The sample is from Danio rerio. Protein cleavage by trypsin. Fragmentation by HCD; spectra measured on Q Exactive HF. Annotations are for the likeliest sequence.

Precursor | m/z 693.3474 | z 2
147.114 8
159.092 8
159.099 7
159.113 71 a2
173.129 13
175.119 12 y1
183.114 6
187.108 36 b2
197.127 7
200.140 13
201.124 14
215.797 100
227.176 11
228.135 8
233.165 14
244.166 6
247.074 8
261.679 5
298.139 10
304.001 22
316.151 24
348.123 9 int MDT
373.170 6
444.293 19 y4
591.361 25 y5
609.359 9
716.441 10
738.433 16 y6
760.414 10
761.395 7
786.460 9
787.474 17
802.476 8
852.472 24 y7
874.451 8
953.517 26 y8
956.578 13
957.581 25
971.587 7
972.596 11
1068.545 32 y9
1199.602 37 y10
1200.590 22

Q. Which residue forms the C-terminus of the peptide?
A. Arginine, symbol R.

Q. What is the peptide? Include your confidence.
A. SVMDTNFFGLVR
Assignment confidence: almost certain
Close rivals: none in contention